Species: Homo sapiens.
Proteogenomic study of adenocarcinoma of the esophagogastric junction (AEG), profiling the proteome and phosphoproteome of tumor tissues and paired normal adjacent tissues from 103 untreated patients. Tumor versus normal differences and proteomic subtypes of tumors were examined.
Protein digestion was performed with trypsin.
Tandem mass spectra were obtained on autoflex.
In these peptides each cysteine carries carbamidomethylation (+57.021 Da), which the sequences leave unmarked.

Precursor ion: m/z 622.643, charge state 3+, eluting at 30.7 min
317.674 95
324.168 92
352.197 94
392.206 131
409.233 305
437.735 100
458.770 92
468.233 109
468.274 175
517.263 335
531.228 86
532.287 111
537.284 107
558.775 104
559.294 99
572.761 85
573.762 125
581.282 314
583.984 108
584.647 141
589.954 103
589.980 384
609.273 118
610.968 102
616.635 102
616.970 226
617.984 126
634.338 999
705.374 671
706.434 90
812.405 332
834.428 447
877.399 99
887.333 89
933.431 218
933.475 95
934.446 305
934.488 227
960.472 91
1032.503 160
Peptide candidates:
- LELKAS(+79.97)PNVEAPQPHR (confidence 0.90)
Modified residues: phosphorylation on S6
Calculated monoisotopic mass: 1864.9197 Da
Matched intensity: 61%
Protein: Lipopolysaccharide-responsive and beige-like anchor protein (LRBA, P50851)
Residues: 1256-1271
Protein's organism: Homo sapiens
Neutral mass: 1864.907 Da
Fragment matches: 317.674 y5 2+, 392.206 y3-NH3, 409.233 y3, 532.287 b10-H3PO4 2+, 537.284 y4, 572.761 b10-NH3 2+, 581.282 b10 2+, 589.980 p-H3PO4 3+, 616.635 p-H2O 3+, 616.970 p-NH3 3+, 634.338 y5, 705.374 y6, 812.405 y14 2+, 834.428 y7, 933.431 b8, 933.475 y8, 1032.503 b9